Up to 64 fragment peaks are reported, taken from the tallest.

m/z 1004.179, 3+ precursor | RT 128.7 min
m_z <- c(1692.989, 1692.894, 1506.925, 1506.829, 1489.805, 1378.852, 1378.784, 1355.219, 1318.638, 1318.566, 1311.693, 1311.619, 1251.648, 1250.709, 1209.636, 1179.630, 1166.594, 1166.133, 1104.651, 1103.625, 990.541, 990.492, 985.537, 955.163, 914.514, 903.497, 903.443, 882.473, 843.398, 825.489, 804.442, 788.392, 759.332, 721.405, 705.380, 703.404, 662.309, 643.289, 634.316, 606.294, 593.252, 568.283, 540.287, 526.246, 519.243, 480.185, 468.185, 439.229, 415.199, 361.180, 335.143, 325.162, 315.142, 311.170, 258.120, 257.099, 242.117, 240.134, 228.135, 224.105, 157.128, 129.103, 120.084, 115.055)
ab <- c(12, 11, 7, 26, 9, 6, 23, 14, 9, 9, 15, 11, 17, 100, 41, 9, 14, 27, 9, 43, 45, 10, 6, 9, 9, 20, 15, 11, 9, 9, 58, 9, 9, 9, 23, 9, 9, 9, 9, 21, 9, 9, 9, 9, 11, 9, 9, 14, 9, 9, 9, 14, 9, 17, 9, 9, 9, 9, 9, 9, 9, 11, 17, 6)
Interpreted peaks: 120.084 immonium F | 228.135 internal-VQ | 311.170 internal-PNV | 335.143 y2 | 439.229 internal-PNVQ | 606.294 y5 | 705.380 y6 | 759.332 b8-H2O | 804.442 y7 | 882.473 y15 2+ | 903.497 y8 | 955.163 y26 3+ | 990.541 y9 | 1103.625 y10 | 1166.133 y20 2+ | 1209.636 y21 2+ | 1250.709 y11 | 1311.693 y23 2+ | 1355.219 y24 2+ | 1378.784 y12 | 1489.805 y13-NH3 | 1506.829 y13 | 1692.894 y14
Best hit: FGPSGFSPNVQEAWQKFLSVVVSALC[Carbamidomethyl]R [secure]
Modifications: carbamidomethylation on C26
Calculated mass: 3009.5171 Da
Matched intensity: 60%
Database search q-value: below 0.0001
Measured neutral mass: 3009.515 Da
Order not shown by the fragments: G2-P3, G5-F6, P8-E12, S23-L25, C26-R27

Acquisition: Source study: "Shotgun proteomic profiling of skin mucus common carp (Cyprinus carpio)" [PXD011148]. The sample comes from Cyprinus carpio. Experimental condition: material: skin mucus; treatment: Ichthyophthirius multifiliis exposure by cohabitation; time: 1 day post-exposure; group: exposed 1 day. Enzyme: trypsin. Analysis was carried out on TripleTOF 5600.